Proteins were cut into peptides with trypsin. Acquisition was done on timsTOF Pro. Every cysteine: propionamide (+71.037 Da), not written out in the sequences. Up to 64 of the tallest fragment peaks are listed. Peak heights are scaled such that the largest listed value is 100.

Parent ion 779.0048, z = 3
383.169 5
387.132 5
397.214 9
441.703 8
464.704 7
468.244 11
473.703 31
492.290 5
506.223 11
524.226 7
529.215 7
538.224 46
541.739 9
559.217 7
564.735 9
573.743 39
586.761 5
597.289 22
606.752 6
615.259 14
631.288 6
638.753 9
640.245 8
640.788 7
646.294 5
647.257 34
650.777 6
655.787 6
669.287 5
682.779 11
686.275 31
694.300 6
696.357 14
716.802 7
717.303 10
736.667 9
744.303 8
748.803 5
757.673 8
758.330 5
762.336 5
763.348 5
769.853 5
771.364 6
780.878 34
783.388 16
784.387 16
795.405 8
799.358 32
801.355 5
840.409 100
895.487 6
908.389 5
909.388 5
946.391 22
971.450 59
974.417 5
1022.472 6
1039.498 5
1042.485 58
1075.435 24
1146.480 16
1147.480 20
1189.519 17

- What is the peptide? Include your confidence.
  ASSHSTDLM[Oxidation]EAM[Oxidation]AMGSVEASYK (confidence 0.99)

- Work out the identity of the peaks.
  397.214 → y3
468.244 → y4
597.289 → y5
696.357 → y6
783.388 → y7
840.409 → y8
971.450 → y9
1042.485 → y10
1189.519 → y11
383.169 → b4
686.275 → b7
799.358 → b8
946.391 → b9
473.703 → b9^2
1075.435 → b10
538.224 → b10^2
1146.480 → b11
573.743 → b11^2
647.257 → b12^2
682.779 → b13^2
586.761 → y11-NH3^2
529.215 → b10-H2O^2
564.735 → b11-H2O^2
771.364 → a8
757.673 → prec-CH4SO^3
784.387 → y7+i
1147.480 → b11+i

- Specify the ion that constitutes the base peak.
  The ion y8 accounts for m/z 840.409: the last 8 residues (GSVEASYK), charge 1+.

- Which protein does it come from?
  Isoform M1 of Pyruvate kinase PKM (PKM, P14618-2), residues 401 to 422.